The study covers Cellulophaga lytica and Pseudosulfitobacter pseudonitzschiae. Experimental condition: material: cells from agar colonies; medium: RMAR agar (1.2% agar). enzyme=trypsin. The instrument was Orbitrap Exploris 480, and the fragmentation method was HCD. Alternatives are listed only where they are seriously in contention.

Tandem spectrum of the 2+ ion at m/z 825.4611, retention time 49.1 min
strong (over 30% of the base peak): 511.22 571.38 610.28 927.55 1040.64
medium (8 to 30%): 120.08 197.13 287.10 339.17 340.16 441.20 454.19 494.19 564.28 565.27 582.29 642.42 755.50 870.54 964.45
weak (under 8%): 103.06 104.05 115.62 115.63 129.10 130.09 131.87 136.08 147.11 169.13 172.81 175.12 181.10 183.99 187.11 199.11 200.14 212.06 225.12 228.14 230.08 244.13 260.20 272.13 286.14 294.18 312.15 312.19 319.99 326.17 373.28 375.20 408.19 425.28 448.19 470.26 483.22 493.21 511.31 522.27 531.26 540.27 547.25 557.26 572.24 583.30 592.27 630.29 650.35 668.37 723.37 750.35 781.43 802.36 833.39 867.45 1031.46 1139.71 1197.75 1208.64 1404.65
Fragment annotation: 147.11 (y1), 260.20 (y2), 373.28 (y3), 571.38 (y5), 642.42 (y6), 755.50 (y7), 870.54 (y8), 927.55 (y9), 1040.64 (y10), 1139.71 (y11), 225.12 (b2), 339.17 (b3), 454.19 (b4), 511.22 (b5), 610.28 (b6), 723.37 (b7), 129.10 (y1-H2O), 130.09 (y1-NH3), 493.21 (b5-H2O), 494.19 (b5-NH3), 592.27 (b6-H2O), 197.13 (a2), 483.22 (a5), 582.29 (a6), 181.10 (PT-H2O internal), 199.11 (PT internal), 200.14 (IN-CO internal), 228.14 (IN internal), 230.08 (ND internal), 272.13 (DGV internal), 286.14 (LGD internal), 287.10 (NDG internal), 294.18 (PTI-H2O internal), 312.19 (PTI internal)
Sequence: [Gln->pyro-Glu]-QINDGVLGDIAPTILK
Conf.: secure
Chemical formula: C74H124N18O24 | Precursor error: +2.5 ppm | Intensity explained: 74% | Bonds covered: 13 of 15 | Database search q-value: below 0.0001 | Order not shown by the fragments: Q1-I2, P12-T13